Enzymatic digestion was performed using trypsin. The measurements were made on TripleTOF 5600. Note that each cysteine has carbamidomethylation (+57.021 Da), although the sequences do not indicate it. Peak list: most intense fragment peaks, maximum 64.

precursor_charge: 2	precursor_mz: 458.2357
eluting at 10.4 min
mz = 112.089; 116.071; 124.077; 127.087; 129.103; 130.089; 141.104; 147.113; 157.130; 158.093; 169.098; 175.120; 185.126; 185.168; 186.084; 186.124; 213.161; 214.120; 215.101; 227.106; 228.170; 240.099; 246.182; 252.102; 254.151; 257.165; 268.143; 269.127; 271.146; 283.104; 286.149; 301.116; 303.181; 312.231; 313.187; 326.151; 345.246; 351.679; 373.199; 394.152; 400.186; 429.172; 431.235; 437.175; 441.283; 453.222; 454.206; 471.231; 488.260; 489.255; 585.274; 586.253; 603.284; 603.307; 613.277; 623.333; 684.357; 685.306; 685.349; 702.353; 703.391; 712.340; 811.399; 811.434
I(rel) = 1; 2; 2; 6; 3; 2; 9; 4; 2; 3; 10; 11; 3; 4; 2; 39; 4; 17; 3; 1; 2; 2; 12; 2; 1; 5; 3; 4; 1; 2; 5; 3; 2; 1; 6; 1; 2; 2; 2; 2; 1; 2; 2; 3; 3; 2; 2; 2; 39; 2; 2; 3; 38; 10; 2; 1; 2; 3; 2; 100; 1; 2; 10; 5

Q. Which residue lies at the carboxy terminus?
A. R (arginine).

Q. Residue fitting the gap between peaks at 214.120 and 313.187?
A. Spacing 99.067 -> valine (V), residue mass 99.068.

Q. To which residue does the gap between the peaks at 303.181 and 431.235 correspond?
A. The residue matching the gap of 128.054 is glutamine (Q), residue mass 128.059.

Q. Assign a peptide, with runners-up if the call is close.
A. NVVDGQQR (confident, 99%)

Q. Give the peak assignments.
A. y1 175.12 | y2 303.18 | y3 431.24 | y4 488.26 | y5 603.28 | y6 702.35 | y6^2 351.68 | b2 214.12 | b3 313.19 | y1-NH3 158.09 | y2-NH3 286.15 | y4-NH3 471.23 | y5-H2O 585.27 | y5-NH3 586.25 | y6-H2O 684.36 | a2 186.12 | internal GQ 186.08 | internal VD 215.10 | internal DGQ 301.12 | internal VDGQ 400.19 | internal DGQQ 429.17 | imm. R-NH3 112.09 | y4 iso1 489.26